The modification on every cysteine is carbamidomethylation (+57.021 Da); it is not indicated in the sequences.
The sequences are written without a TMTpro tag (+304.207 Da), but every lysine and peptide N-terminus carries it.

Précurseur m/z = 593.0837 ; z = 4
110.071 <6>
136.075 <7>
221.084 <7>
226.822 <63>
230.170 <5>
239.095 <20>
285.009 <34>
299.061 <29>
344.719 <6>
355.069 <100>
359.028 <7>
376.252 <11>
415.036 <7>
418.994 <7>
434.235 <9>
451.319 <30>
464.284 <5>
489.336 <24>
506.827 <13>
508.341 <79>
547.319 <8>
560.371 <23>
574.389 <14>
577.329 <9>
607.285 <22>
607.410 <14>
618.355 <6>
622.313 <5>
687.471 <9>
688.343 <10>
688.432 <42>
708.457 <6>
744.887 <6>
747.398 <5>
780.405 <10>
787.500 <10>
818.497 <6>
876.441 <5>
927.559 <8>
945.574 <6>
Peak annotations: 508.341: y2, 688.432: b4, 451.319: y1, 489.336: b2, 560.371: b3, 607.410: y3, 376.252: b1, 787.500: b5, 927.559: b7-H2O, 708.457: y4, 945.574: b7
Top candidate: AIAQVGTISANSDETVGK, probability 99%
Molecular formula: C89[13C]14H175N23[15N]4O35
Monoisotopic mass: 2368.3095 Da
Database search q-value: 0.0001
Neutral mass: 2368.306 Da
Order not shown by the fragments: G6-T7, I8-E14

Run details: Digestion enzyme: trypsin. The mass spectrometer was Orbitrap Fusion Lumos.